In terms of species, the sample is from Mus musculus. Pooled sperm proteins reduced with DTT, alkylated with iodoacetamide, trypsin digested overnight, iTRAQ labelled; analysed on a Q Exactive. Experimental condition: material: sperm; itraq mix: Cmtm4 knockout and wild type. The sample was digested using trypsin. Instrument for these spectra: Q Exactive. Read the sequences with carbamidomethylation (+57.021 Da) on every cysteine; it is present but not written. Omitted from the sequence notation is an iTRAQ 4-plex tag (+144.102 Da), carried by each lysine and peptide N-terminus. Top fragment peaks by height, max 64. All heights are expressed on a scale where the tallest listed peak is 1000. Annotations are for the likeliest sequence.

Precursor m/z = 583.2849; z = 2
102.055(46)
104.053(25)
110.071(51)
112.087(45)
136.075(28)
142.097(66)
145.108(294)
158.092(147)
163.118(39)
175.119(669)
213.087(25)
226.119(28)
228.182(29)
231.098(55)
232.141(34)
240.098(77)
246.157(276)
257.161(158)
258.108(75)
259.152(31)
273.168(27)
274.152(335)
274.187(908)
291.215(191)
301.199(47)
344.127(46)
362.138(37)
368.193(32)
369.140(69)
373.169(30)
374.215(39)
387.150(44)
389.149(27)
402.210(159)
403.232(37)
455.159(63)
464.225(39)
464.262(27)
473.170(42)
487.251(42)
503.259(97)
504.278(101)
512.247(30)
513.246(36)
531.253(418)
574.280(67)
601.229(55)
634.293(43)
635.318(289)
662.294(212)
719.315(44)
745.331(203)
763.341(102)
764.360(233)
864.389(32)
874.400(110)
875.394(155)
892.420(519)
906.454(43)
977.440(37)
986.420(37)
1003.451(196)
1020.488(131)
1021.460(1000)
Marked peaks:
ion	m/z
y(1)	175.119
y(2)	274.187
y(3)	403.232
y(4)	504.278
y(5)	635.318
y(6)	764.360
y(7)	892.420
b(1)	274.152
b(2)	402.210
b(3)	531.253
b(4)	662.294
b(5)	763.341
y(1)-NH3	158.092
y(2)-NH3	257.161
y(4)-NH3	487.251
y(7)-NH3	875.394
b(3)-H2O	513.246
b(5)-H2O	745.331
a(1)	246.157
a(2)	374.215
a(3)	503.259
prec-H2O²⁺	574.280
TE-H2O internal	213.087
TE internal	231.098
QE-H2O internal	240.098
QE internal	258.108
EMT-H2O internal	344.127
EMT internal	362.138
QEM internal	389.149
immonium E	102.055
immonium M	104.053
immonium R-NH3	112.087
tag ion	145.108
Matches:
1. EQEMTEVR [99%]
PTMs: only the fixed ones
Precursor mass error: -1.2 ppm
Explained intensity: 69%
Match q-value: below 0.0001
From protein: Lamin-B2 (Lmnb2, P21619)
Observed mass: 1164.555 Da